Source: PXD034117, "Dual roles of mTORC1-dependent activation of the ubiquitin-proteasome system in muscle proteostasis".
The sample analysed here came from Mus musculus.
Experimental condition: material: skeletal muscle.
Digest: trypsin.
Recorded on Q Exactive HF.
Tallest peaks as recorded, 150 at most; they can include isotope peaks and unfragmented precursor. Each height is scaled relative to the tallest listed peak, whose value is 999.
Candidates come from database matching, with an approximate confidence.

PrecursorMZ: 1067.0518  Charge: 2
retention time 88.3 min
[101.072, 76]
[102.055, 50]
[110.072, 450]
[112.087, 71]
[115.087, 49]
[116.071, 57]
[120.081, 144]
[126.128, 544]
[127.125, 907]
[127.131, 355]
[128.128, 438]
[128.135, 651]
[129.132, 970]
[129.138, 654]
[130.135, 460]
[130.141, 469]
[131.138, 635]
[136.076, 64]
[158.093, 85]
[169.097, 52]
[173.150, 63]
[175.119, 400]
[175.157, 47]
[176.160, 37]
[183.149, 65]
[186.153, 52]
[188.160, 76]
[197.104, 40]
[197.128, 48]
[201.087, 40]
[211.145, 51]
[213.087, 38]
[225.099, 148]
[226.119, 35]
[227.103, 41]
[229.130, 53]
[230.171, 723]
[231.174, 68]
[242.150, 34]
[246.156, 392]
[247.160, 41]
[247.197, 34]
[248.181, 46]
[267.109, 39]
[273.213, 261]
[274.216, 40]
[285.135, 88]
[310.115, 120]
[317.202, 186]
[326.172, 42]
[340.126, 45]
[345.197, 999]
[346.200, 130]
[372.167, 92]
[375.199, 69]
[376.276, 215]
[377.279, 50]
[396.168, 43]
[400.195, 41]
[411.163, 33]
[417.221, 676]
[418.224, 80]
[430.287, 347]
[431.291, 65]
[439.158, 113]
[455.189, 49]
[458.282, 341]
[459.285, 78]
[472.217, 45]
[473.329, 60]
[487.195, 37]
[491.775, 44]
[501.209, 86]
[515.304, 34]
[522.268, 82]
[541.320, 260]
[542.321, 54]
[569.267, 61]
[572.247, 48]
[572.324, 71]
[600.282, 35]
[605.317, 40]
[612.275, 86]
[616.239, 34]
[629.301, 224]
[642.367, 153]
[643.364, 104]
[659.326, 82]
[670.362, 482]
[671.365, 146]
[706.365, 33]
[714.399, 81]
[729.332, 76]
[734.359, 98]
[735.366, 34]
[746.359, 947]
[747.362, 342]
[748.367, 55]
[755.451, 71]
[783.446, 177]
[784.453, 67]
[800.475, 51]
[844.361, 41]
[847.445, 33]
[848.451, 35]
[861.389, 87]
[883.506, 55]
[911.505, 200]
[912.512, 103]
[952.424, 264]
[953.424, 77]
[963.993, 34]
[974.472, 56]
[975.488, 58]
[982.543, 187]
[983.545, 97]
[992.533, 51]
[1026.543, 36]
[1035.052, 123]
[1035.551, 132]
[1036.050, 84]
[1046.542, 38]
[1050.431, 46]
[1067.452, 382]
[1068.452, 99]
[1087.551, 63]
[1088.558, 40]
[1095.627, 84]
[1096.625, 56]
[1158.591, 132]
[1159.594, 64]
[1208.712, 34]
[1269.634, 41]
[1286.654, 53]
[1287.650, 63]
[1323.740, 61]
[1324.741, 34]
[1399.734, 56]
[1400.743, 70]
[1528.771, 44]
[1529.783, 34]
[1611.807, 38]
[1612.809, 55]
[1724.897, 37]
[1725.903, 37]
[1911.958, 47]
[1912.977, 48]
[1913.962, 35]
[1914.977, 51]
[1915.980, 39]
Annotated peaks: y1 (175.119), y2 (246.156), y3 (375.199), y4 (522.268), y5 (659.326), y6 (746.359), y7 (861.389), y8 (974.472), y9 (1087.551), y10 (1158.591), y11 (1286.654), y12 (1399.734), y13 (1528.771), b1 (345.197), b2 (458.282), b3 (605.317), b4 (734.359), b5 (847.445), b7 (1046.542), y1-NH3 (158.093), y2-NH3 (229.130), y6-NH3 (729.332), y7-NH3 (844.361), y11-NH3 (1269.634), y14-CH4SO (1611.807), y15-CH4SO (1724.897), b3-CH4SO (541.320), b4-CH4SO (670.362), b5-CH4SO (783.446), b6-CH4SO (911.505), b7-CH4SO (982.543), b8-CH4SO (1095.627), b9-CH4SO (1208.712), b10-CH4SO (1323.740), a1 (317.202), a2 (430.287), a4 (706.365), precursor-CH4SO^2 (1035.052), int(SH-CO) (197.104), int(EA) (201.087), int(SH) (225.099), int(LQ) (242.150), int(HF) (285.135), int(DSH) (340.126), int(SHF) (372.167), int(DSHF) (487.195), int(SHFE) (501.209), Imm-Q (101.072), Imm-E (102.055), Imm-H (110.072), Imm-R-NH3 (112.087), Imm-F (120.081), tag ion (230.171), tag reporter (126.128), tag reporter (127.125), tag reporter (127.131), tag reporter (128.128), tag reporter (128.135), tag reporter (129.132), tag reporter (129.138), tag reporter (130.135), tag reporter (130.141), tag reporter (131.138), tag ion+i (231.174), y2+i (247.160), b1+i (346.200), a2+i (431.291), b2+i (459.285), b3-CH4SO+i (542.321), b4-CH4SO+i (671.365), b4+i (735.366), y6+i (747.362), y6+2i (748.367), b5-CH4SO+i (784.453), b5+i (848.451), b6-CH4SO+i (912.512), b7-CH4SO+i (983.545), precursor-CH4SO^2+i (1035.551), precursor-CH4SO^2+2i (1036.050), y9+i (1088.558), b8-CH4SO+i (1096.625), y10+i (1159.594), y11+i (1287.650), b10-CH4SO+i (1324.741), y12+i (1400.743), y13+i (1529.783), y14-CH4SO+i (1612.809), y15-CH4SO+i (1725.903)
Candidates:
  [TMT6plex]-DLM[Oxidation]ELQALIDSHFEAR, 99%
Formula: C90[13C]4H150N23[15N]O30S | Explained intensity: 76% | Bond coverage: 15 of 15 | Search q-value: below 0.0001 | Protein: Troponin T, fast skeletal muscle (Tnnt3, Q9QZ47) | Location: 81-96 | Neutral mass: 2132.089 Da